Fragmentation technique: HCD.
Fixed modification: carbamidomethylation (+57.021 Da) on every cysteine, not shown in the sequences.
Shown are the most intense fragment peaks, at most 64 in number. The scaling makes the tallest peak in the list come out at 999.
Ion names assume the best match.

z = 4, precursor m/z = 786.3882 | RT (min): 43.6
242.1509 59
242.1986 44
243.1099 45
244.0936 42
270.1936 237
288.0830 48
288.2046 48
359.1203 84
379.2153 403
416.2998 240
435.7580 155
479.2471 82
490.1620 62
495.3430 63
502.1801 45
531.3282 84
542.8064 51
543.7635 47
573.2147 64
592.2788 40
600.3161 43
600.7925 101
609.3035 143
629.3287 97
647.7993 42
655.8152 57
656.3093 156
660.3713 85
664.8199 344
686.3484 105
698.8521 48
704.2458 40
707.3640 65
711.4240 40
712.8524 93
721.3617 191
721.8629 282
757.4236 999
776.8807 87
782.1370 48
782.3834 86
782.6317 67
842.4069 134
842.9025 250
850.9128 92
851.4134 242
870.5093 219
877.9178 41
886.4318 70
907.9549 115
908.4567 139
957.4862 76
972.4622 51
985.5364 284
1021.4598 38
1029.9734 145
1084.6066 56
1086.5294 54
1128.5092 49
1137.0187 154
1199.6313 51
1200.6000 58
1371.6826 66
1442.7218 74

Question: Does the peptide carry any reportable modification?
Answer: No.

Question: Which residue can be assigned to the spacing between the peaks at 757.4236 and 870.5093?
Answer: Peak-to-peak difference 113.0857; matches leucine or isoleucine (L/I), residue mass 113.0841.

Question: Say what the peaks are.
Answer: y3 = 416.2998, y4 = 531.3282, y5 = 660.3713, y6 = 757.4236, y6^2+ = 379.2153, y7 = 870.5093, y7^2+ = 435.7580, y8 = 985.5364, y9 = 1084.6066, y9^2+ = 542.8064, y10 = 1199.6313, y10^2+ = 600.3161, y12 = 1371.6826, y12^2+ = 686.3484, y13 = 1442.7218, y13^2+ = 721.8629, y15^2+ = 851.4134, y16^2+ = 907.9549, b2 = 270.1936, b4 = 495.3430, b6 = 711.4240, b8 = 957.4862, b8^2+ = 479.2471, b9 = 1086.5294, b9^2+ = 543.7635, b10^2+ = 600.7925, b11^2+ = 664.8199, b12^2+ = 721.3617, b14^2+ = 850.9128, b15^2+ = 886.4318, b17^2+ = 972.4622, b18^2+ = 1029.9734, b20^2+ = 1137.0187, y15-NH3^2+ = 842.9025, b10-NH3^2+ = 592.2788, b11-H2O^2+ = 655.8152, b11-NH3^2+ = 656.3093, b12-NH3^2+ = 712.8524, b13-NH3^2+ = 776.8807, b14-NH3^2+ = 842.4069, b15-NH3^2+ = 877.9178, b18-NH3^2+ = 1021.4598, b20-NH3^2+ = 1128.5092, a2 = 242.1986, precursor-NH3^4+ = 782.1370, int QI = 242.1509, int NQ = 243.1099, int EN = 244.0936, int GDD = 288.0830, int DEN = 359.1203, int MDEN = 490.1620, precursor-NH3^4+ M+1 = 782.3834, precursor-NH3^4+ M+2 = 782.6317, y16^2+ M+1 = 908.4567

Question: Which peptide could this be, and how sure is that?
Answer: RLPKSEMDENQIQMAGDDVDLPEDLRK
How sure: 99%

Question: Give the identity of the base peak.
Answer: m/z 757.4236 is labelled y6, which refers to the last 6 residues (PEDLRK), charge 1+.

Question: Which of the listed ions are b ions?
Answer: b2, b4, b6, b8, b9, b10, b11, b12, b14, b15, b17, b18 and b20.

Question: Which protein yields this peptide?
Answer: Complexin-4 (CPLX4, Q7Z7G2), residues 82 to 108.